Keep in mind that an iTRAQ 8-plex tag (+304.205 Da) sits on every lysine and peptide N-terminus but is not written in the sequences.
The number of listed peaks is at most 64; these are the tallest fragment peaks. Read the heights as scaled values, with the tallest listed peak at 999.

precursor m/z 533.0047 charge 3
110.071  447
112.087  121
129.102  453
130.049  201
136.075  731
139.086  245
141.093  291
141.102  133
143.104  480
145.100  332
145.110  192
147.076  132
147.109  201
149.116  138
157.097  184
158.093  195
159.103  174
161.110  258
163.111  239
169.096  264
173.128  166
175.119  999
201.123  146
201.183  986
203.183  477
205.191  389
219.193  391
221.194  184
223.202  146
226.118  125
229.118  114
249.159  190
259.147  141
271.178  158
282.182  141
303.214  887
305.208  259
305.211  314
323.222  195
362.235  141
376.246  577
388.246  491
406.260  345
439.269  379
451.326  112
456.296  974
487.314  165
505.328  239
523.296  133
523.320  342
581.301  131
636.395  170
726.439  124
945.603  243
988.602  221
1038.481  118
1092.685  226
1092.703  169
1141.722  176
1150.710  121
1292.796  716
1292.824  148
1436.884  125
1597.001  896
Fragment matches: 175.12 -> y1 +R | 456.30 -> y4 +PAL | 945.60 -> y6 +GK | 1092.69 -> y7 +F | 406.26 -> b1 +T | 505.33 -> b2 +V | 1141.72 -> b5 +FGK | 158.09 -> y1-NH3 | 271.18 -> y2-NH3 | 439.27 -> y4-NH3 | 487.31 -> b2-H2O | 1292.80 -> b7-NH3 | 1597.00 -> p | 282.18 -> internal PAL | 112.09 -> immonium R-NH3 | 305.21 -> cleaved tag
Plausible peptides:
1) TVFGKPALR, high, 99%
Modifications: only the fixed ones | Formula: C60[13C]14H125N19[15N]2O17 | Error: -3.1 ppm | Matched intensity: 33% | Bond coverage: 5 of 8 | Protein match: AIG1-type G domain-containing protein (LOC123384081, A0ABI8AAK3) | Organism: Felis catus | Precursor neutral mass: 1595.992 Da

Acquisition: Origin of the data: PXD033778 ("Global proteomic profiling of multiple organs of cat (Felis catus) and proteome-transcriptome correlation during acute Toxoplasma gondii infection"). Biological source: Felis catus. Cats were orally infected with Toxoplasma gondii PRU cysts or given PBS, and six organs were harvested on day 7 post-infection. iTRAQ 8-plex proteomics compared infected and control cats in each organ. The sample: time: 7 days post-infection. Cleavage enzyme: trypsin. What were the spectra measured on? TripleTOF 5600.